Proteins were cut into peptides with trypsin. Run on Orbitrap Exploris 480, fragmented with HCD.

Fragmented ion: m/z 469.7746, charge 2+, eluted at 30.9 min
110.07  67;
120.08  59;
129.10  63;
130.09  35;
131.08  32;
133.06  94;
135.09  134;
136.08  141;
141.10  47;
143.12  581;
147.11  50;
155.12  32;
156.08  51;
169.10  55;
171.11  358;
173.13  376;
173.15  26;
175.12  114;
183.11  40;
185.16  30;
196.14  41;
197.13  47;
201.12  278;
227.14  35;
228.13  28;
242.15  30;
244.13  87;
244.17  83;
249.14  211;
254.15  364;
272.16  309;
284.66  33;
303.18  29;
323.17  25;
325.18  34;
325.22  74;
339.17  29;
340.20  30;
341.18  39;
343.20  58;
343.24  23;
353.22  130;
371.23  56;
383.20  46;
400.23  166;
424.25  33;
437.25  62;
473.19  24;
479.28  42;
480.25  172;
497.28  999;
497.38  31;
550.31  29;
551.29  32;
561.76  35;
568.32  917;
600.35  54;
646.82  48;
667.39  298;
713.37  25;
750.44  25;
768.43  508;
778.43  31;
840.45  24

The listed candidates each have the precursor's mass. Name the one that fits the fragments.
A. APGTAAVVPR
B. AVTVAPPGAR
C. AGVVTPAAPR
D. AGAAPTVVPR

Answer B: AVTVAPPGAR. The number of matched b and y ions is 4 for A, 12 for B, 3 for C and 3 for D.

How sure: very high, 99%
What each peak is: 175.12 = y1, 303.18 = y3, 400.23 = y4, 497.28 = y5, 249.14 = y5(2+), 568.32 = y6, 284.66 = y6(2+), 667.39 = y7, 768.43 = y8, 171.11 = b2, 272.16 = b3, 371.23 = b4, 383.20 = y4-NH3, 480.25 = y5-NH3, 551.29 = y6-NH3, 254.15 = b3-H2O, 353.22 = b4-H2O, 424.25 = b5-H2O, 143.12 = a2, 244.17 = a3, 141.10 = internal AP-CO, 169.10 = internal AP, 173.13 = internal VT-CO, 183.11 = internal VT-H2O, 201.12 = internal VT, 323.17 = internal APPG